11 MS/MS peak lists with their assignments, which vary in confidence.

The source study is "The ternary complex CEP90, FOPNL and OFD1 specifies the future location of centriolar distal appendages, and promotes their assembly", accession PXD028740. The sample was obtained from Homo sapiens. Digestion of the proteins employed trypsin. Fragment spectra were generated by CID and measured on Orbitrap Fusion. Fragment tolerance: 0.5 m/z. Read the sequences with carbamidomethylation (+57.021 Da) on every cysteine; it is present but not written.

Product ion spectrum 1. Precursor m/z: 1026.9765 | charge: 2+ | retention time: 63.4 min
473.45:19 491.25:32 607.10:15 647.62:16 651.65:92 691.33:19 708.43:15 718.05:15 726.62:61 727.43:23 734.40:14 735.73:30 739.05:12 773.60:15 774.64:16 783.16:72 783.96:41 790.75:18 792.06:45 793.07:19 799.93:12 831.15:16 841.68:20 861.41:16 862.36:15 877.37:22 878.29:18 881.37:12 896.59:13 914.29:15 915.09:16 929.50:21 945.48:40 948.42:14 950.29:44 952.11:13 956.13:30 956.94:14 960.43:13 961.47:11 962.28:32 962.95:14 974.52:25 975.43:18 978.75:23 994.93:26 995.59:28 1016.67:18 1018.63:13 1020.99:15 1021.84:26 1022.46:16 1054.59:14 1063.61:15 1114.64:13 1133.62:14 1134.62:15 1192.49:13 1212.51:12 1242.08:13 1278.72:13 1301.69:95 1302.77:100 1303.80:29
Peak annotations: 491.25 y(5); 691.33 y(7); 861.41 b(8); 877.37 y(9); 948.42 y(10); 1063.61 y(11); 1192.49 y(12)
Top candidate: ILSDTSDEEDASVTVGTGEK
Assignment confidence: 90%
Other contenders: none
Monoisotopic mass: 2051.9383 Da; Intensity explained: 8%; Source protein: Ankyrin repeat domain-containing protein 11 (ANKRD11, Q6UB99); Position in protein: 406-425; Precursor neutral mass: 2051.938 Da

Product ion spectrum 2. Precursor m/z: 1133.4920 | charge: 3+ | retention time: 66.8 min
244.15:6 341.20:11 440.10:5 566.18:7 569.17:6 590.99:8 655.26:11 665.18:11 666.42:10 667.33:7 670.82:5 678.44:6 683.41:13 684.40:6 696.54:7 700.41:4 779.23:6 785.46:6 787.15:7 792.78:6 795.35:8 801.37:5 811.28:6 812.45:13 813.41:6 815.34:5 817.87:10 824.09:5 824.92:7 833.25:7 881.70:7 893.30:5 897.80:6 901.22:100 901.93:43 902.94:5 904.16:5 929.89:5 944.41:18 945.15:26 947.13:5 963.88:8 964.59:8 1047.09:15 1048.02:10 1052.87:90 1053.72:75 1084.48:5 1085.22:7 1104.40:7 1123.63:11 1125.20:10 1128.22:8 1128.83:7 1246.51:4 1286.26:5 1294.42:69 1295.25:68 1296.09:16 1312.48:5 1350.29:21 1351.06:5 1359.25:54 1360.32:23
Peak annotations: 244.15 b(2); 341.20 b(3); 683.41 b(6); 684.40 b(6) isotope; 795.35 b(7)-NH3; 812.45 b(7); 813.41 b(7) isotope; 824.09 y(14)^2; 901.22 y(16)^2; 944.41 y(17)^2; 1052.87 y(29)^3; 1123.63 y(21)^2; 1294.42 y(24)^2
Top candidate: ENPDQVEPEDGSDVSPGPNSEDSIEEVKEDR
Assignment confidence: 90%
Other contenders: none
Monoisotopic mass: 3397.4553 Da; Intensity explained: 36%; Source protein: Isoform 3 of Ligand-dependent corepressor (LCOR, Q96JN0-3); Position in protein: 1263-1293; Precursor neutral mass: 3397.454 Da

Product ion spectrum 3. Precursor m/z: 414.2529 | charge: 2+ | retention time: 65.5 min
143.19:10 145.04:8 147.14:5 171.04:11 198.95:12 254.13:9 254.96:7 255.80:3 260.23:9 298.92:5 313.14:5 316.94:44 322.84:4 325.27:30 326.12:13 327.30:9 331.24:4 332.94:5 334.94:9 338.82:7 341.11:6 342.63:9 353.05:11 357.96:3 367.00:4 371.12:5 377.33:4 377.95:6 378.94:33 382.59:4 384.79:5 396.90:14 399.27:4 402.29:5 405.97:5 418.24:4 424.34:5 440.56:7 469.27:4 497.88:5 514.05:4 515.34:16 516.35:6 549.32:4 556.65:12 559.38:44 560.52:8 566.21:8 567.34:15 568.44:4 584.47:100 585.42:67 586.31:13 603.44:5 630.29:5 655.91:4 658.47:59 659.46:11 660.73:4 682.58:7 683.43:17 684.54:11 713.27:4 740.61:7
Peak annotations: 147.14 y(1); 341.11 b(3)-NH3; 567.34 b(5)-NH3 or y(5)-NH3; 584.47 y(5)
Top candidate: DKNILPK
Assignment confidence: 30%
Other contenders: something else, 70%
Precursor neutral mass: 826.491 Da

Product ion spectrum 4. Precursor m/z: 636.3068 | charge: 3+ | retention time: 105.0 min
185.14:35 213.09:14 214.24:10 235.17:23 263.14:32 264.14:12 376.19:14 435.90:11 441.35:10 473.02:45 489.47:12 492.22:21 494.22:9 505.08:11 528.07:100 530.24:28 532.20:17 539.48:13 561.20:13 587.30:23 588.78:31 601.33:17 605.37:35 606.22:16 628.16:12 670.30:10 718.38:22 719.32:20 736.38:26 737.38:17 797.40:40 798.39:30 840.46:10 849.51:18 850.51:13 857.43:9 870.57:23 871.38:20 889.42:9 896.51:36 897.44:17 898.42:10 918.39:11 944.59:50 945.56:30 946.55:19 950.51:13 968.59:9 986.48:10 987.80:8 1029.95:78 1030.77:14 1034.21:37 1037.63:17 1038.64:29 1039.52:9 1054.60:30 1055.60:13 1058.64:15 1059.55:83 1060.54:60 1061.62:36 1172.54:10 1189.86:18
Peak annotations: 473.02 y(8)^2; 492.22 y(4); 532.20 b(5); 605.37 y(5); 606.22 y(5) isotope; 718.38 y(6); 736.38 b(7); 849.51 b(8); 944.59 y(8); 945.56 y(8) isotope; 1058.64 y(9)
Top candidate: GEESEGFLNPELLETSR
Assignment confidence: 99%
Other contenders: none
Monoisotopic mass: 1905.8956 Da; Intensity explained: 20%; Source protein: E3 ubiquitin-protein ligase RBBP6 (RBBP6, Q7Z6E9); Position in protein: 942-958; Precursor neutral mass: 1905.899 Da

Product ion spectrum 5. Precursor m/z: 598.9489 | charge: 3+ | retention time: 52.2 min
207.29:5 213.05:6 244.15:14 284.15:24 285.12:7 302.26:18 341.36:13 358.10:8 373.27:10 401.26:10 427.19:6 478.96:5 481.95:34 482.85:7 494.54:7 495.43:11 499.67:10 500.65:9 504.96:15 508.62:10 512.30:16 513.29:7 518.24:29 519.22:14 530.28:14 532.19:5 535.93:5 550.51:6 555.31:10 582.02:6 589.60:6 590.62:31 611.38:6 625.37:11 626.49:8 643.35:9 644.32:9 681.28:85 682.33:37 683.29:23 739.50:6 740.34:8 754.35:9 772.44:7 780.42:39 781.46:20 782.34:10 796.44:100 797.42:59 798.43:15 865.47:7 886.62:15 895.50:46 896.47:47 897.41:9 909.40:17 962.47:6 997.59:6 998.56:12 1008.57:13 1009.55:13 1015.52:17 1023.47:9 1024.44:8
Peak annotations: 213.05 b(2)-NH3; 244.15 y(2); 341.36 y(5)^2; 512.30 b(5)-H2O or y(8)^2; 518.24 y(4); 519.22 y(4) isotope; 530.28 b(5); 625.37 b(6)-H2O; 643.35 b(6); 681.28 y(5); 682.33 y(5) isotope; 754.35 b(7)-H2O; 772.44 b(7); 780.42 y(6); 781.46 y(6) isotope; 909.40 y(7); 1015.52 b(9); 1023.47 y(8)
Top candidate: QTQTALENEVYCNPK
Assignment confidence: 99%
Other contenders: none
Monoisotopic mass: 1793.8254 Da; Intensity explained: 34%; Source protein: Centriole and centriolar satellite protein OFD1 (OFD1, O75665); Position in protein: 548-562; Precursor neutral mass: 1793.825 Da

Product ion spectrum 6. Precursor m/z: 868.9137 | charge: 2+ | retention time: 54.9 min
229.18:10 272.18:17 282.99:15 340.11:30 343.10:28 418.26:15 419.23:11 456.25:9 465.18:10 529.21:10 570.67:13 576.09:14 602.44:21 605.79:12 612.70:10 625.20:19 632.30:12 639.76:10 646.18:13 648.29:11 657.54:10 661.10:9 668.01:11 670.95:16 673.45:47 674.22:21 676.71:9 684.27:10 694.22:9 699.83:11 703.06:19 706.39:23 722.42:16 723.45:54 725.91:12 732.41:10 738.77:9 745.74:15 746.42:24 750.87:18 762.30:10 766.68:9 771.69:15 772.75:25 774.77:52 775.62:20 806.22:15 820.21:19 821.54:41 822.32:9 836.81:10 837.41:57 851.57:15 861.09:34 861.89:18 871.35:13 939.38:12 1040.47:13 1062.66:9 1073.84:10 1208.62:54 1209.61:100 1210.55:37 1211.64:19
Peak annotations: 229.18 b(2)-H2O; 272.18 y(2); 343.10 y(3); 456.25 y(4); 529.21 b(5); 774.77 y(15)^2; 1040.47 y(9); 1208.62 y(11)
Top candidate: [+42.0106]-M[+15.9949]GPGQPASTCVHLAPR
Assignment confidence: 90%
Other contenders: none
Monoisotopic mass: 1735.8134 Da; Intensity explained: 15%; Source protein: Protein moonraker (KIAA0753, Q2KHM9); Position in protein: 1-16; Precursor neutral mass: 1735.813 Da

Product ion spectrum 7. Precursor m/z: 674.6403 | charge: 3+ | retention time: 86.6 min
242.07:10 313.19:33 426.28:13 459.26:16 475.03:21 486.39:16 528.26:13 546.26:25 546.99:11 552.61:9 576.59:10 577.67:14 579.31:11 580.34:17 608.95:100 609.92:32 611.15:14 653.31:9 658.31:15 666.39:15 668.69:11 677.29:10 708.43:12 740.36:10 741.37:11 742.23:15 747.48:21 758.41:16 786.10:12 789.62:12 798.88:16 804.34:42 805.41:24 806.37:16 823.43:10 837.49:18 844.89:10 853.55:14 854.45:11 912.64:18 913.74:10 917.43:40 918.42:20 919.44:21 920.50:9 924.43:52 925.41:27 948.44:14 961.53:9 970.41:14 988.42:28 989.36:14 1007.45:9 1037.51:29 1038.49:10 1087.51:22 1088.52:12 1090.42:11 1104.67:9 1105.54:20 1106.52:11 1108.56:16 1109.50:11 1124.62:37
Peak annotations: 459.26 y(7)^2; 528.26 y(4); 658.31 b(7); 668.69 prec-H2O^3; 740.36 y(13)^2; 804.34 y(6); 805.41 y(6) isotope; 917.43 y(7); 918.42 y(7) isotope; 919.44 b(10); 920.50 b(10) isotope; 924.43 y(17)-H2O^2; 988.42 b(11)-H2O; 989.36 b(11)-H2O isotope; 1087.51 b(12)-H2O; 1088.52 b(12)-H2O isotope; 1105.54 b(12); 1106.52 b(12) isotope
Top candidate: VGDTLGDSSSSVLEFM[+15.9949]SM[+15.9949]K
Assignment confidence: 90%
Other contenders: none
Monoisotopic mass: 2020.8969 Da; Intensity explained: 33%; Source protein: Bromodomain-containing protein 9 (BRD9, Q9H8M2); Position in protein: 475-493; Precursor neutral mass: 2020.899 Da

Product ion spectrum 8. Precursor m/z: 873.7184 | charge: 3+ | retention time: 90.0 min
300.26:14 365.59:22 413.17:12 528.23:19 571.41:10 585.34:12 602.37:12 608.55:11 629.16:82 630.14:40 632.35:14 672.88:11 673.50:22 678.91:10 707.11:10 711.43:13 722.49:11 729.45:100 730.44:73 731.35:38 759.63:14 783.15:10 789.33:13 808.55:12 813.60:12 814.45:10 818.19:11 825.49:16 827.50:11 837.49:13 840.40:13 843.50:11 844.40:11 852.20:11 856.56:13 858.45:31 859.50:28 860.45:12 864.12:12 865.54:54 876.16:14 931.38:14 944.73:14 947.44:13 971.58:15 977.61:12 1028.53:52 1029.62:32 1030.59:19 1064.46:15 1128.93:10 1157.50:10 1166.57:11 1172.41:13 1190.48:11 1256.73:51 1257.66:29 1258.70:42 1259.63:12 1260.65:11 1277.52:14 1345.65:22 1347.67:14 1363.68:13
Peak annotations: 300.26 y(3)-NH3; 629.16 y(12)^2; 632.35 y(6); 673.50 b(12)-H2O^2; 711.43 y(7)-H2O; 729.45 y(7); 858.45 y(8); 947.44 b(8); 971.58 y(9); 1028.53 y(10); 1029.62 y(10) isotope; 1256.73 y(12); 1257.66 y(12) isotope; 1363.68 b(12)
Top candidate: EESPQCSENQSSPMGLEPPMSLGK
Assignment confidence: 90%
Other contenders: none
Monoisotopic mass: 2618.1299 Da; Intensity explained: 36%; Source protein: Isoform 3 of Ligand-dependent corepressor (LCOR, Q96JN0-3); Position in protein: 699-722; Precursor neutral mass: 2618.133 Da

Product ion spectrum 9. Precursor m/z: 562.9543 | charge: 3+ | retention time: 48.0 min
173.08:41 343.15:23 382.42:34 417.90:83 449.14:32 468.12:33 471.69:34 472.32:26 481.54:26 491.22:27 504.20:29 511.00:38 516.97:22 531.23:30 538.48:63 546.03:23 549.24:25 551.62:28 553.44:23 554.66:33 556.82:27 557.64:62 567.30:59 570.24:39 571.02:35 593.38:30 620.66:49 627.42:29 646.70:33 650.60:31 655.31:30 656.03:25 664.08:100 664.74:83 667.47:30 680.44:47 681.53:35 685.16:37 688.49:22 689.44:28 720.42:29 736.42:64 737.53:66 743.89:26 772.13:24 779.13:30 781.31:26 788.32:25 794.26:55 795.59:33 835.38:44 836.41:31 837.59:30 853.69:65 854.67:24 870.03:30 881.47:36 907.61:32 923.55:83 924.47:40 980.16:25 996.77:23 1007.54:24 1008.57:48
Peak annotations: 468.12 b(4); 491.22 y(4)-NH3; 504.20 y(9)^2; 549.24 b(5)-H2O; 567.30 b(5); 664.08 b(12)^2; 680.44 b(6); 736.42 y(6); 781.31 b(7); 835.38 y(7); 1007.54 y(9)
Top candidate: HDNTVITAVNNM[+15.9949]TLK
Assignment confidence: 98%
Other contenders: none
Monoisotopic mass: 1685.8407 Da; Intensity explained: 20%; Source protein: PH-interacting protein (PHIP, Q8WWQ0); Position in protein: 435-449; Precursor neutral mass: 1685.841 Da

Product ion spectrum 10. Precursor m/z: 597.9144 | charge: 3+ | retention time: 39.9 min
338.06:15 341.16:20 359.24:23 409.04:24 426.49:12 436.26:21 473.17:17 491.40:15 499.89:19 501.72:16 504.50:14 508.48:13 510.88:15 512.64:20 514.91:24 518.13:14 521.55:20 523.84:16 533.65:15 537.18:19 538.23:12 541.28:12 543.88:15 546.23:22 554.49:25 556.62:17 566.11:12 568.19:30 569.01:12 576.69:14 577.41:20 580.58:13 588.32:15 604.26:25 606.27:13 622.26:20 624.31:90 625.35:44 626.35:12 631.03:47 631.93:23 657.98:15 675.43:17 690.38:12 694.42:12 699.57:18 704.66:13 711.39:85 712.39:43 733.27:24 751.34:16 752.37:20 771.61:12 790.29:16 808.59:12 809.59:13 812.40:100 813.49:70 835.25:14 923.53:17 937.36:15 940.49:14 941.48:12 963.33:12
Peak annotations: 436.26 y(3); 473.17 b(4)-H2O; 521.55 y(9)^2; 541.28 b(9)^2; 622.26 b(5); 624.31 y(5); 625.35 y(5) isotope; 711.39 y(6); 712.39 y(6) isotope; 733.27 b(6)-H2O; 751.34 b(6); 752.37 b(13)^2; 809.59 b(14)^2; 812.40 y(7); 940.49 y(8)
Top candidate: ESCNMETQTSSTFNR
Assignment confidence: 99%
Other contenders: none
Monoisotopic mass: 1790.7200 Da; Intensity explained: 38%; Source protein: Centriole and centriolar satellite protein OFD1 (OFD1, O75665); Position in protein: 155-169; Precursor neutral mass: 1790.721 Da

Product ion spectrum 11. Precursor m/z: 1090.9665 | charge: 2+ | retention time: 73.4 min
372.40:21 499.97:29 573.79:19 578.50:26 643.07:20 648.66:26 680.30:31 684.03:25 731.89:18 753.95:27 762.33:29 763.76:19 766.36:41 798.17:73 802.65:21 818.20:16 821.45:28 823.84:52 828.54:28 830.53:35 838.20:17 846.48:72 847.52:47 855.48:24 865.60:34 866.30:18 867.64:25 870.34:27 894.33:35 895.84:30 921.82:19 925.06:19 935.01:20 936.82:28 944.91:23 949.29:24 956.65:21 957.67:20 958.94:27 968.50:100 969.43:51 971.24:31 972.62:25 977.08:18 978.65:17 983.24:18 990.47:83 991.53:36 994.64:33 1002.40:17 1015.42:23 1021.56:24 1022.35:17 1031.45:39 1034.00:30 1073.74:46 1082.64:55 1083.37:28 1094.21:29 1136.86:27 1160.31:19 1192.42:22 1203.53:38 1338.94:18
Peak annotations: 578.50 y(5); 802.65 b(14)^2; 865.60 y(8); 978.65 y(9); 1031.45 b(8); 1203.53 b(10)
Top candidate: HSSDDYYYGDISSLESSQK
Assignment confidence: 90%
Other contenders: none
Monoisotopic mass: 2179.9182 Da; Intensity explained: 9%; Source protein: HMG domain-containing protein 4 (HMGXB4, Q9UGU5); Position in protein: 78-96; Precursor neutral mass: 2179.918 Da